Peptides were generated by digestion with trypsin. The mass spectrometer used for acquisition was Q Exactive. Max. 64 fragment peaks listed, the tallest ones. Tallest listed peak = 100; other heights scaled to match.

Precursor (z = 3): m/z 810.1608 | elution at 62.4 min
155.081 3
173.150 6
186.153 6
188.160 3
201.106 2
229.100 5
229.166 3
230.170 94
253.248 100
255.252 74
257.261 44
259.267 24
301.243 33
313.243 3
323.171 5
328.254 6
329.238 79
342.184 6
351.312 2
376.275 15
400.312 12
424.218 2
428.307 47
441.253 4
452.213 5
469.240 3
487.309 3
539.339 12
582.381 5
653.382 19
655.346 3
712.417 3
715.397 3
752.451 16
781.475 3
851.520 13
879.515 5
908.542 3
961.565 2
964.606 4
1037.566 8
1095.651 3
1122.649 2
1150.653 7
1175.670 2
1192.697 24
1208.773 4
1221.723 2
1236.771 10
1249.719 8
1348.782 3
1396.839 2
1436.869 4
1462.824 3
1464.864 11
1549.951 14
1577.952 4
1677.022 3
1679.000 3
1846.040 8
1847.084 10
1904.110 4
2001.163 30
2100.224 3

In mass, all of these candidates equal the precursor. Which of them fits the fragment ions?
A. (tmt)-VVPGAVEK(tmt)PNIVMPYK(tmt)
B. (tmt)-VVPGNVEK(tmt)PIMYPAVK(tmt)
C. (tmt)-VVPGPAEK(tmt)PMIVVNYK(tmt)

Answer: C, (tmt)-VVPGPAEK(tmt)PMIVVNYK(tmt). Totals of matched b and y ions: 9 for A, 8 for B and 22 for C.

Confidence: 99%
Ions assigned: 155.081: int PG, 201.106: int PM-CO, 229.100: int PM, 230.170: tag ion, 301.243: a1, 323.171: int PGPA, 329.238: b1, 342.184: int PMI, 376.275: y1, 400.312: a2, 428.307: b2, 441.253: int PMIV, 452.213: int PGPAE, 487.309: int EK(tmt), 539.339: y2, 582.381: b4, 653.382: y3, 715.397: int EK(tmt)PM, 752.451: y4, 851.520: y5, 879.515: b7, 964.606: y6, 1095.651: y7, 1175.670: y8-NH3, 1192.697: y8, 1208.773: a8, 1236.771: b8, 1436.869: a10, 1464.864: b10, 1549.951: y9, 1577.952: b11, 1677.022: b12, 1679.000: y10, 1847.084: y12, 1904.110: y13, 2001.163: y14, 2100.224: y15